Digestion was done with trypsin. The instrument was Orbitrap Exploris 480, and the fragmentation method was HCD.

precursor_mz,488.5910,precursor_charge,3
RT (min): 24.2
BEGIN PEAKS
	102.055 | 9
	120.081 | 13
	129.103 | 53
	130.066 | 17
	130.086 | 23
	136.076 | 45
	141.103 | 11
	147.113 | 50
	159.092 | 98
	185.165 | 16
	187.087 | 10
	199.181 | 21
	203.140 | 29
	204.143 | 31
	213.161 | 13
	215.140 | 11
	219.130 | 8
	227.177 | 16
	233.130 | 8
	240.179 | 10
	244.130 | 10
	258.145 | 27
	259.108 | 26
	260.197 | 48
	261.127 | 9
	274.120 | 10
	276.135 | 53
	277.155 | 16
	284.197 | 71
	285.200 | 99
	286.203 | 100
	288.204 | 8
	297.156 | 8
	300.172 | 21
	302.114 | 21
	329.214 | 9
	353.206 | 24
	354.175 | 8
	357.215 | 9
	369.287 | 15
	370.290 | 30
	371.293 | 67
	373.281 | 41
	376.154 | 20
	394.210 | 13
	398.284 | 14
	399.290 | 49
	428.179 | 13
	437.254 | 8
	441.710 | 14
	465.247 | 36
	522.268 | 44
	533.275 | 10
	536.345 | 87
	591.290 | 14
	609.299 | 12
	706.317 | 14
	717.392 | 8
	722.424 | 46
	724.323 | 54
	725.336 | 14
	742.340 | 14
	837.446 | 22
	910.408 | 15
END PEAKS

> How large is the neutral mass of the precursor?
1462.751 Da, from (m/z − 1.00728) × 3.

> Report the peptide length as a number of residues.
It has 13 residues.

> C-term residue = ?
Lysine, K.

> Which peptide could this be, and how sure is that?
EGKPAGSDWYLLK (confidence 99%)

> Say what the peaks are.
147.113 is y1, 260.197 is y2, 373.281 is y3, 536.345 is y4, 722.424 is y5, 837.446 is y6, 742.340 is b8, 129.103 is y1-H2O, 130.086 is y1-NH3, 353.206 is y5-NH3²⁺, 297.156 is b3-H2O, 394.210 is b4-H2O, 465.247 is b5-H2O, 522.268 is b6-H2O, 609.299 is b7-H2O, 724.323 is b8-H2O, 910.408 is b9-H2O, 102.055 is a1, 199.181 is internal LL-CO, 227.177 is internal LL, 274.120 is internal DW-CO, 277.155 is internal YL, 302.114 is internal DW, 428.179 is internal PAGSD, 136.076 is immonium Y, 159.092 is immonium W

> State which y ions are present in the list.
y1, y2, y3, y4, y5 and y6.

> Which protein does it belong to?
Aldehyde:ferredoxin oxidoreductase (SAMN02745218_01083, A0A1M4XGF2, Desulfofundulus australicus), residues 107 to 119; number of other genes with the same peptide: 1.

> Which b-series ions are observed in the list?
b8.